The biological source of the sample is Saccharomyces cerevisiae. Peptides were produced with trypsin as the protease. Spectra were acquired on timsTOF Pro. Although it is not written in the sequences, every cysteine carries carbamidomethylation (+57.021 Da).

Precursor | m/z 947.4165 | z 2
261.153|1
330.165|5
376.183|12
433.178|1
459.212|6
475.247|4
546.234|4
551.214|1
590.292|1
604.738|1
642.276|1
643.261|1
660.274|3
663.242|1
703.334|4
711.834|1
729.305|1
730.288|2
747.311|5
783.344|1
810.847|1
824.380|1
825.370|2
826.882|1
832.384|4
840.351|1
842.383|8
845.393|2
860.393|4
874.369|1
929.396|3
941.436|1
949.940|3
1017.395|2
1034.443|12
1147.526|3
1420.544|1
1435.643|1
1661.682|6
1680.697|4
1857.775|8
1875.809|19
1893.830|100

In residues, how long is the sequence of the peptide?
Length: 17 residues.

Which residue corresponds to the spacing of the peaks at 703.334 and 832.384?
The match is glutamate (E): gap 129.050, residue mass 129.043.

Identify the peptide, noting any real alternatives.
TIDESNSISDENNVDNK
Confidence in the match: secure, 99%
Could also be: -

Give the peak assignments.
y(2) 261.15 | y(3) 376.18 | y(4) 475.25 | y(6) 703.33 | y(7) 832.38 | y(9) 1034.44 | y(10) 1147.53 | y(13) 1435.64 | y(15) 2+ 840.35 | b(3) 330.17 | b(4) 459.21 | b(5) 546.23 | b(6) 660.27 | b(7) 747.31 | b(8) 860.39 | y(8)-H2O 929.40 | y(9)-NH3 1017.40 | y(15)-H2O 1661.68 | b(6)-H2O 642.28 | b(6)-NH3 643.26 | b(7)-H2O 729.31 | b(7)-NH3 730.29 | b(8)-H2O 842.38 | precursor 1893.83

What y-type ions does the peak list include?
y2, y3, y4, y6, y7, y9, y10, y13 and y15.

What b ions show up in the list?
b3, b4, b5, b6, b7 and b8.

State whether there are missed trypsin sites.
No.